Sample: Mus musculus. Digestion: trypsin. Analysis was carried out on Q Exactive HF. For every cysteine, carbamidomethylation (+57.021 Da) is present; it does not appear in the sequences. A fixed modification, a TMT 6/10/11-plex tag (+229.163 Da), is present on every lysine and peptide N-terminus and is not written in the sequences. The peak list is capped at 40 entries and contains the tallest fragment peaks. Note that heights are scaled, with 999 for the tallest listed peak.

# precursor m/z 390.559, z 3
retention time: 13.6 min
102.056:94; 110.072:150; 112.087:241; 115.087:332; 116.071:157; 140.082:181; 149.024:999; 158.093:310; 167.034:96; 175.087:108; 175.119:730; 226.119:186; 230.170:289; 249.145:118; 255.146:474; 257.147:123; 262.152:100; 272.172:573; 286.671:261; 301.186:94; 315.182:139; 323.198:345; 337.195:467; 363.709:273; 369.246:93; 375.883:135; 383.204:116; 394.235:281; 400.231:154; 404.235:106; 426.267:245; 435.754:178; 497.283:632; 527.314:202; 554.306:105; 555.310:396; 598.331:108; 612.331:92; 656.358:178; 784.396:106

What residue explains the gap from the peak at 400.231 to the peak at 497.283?
For a gap of 97.052, the match is proline (P), with residue mass 97.053.

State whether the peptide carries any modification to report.
Negative.

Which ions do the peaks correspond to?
{"y(1) +R": 175.119, "y(2) +P": 272.172, "y(3) +Q": 400.231, "y(4) +P": 497.283, "y(4)^2+": 249.145, "y(5) +T": 598.331, "y(7) +GE": 784.396, "b(3)^2+ +RGE": 286.671, "b(4)^2+ +T": 337.195, "y(1)-NH3": 158.093, "y(2)-NH3": 255.146, "y(3)-NH3": 383.204, "b(2)-NH3": 426.267, "b(3)-NH3": 555.310, "b(4)-NH3": 656.358, "int PQ": 226.119, "imm(E)": 102.056, "imm(R-NH3)": 112.087, "cleaved tag": 230.170}

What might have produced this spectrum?
RGETPQPR
Conf.: 99%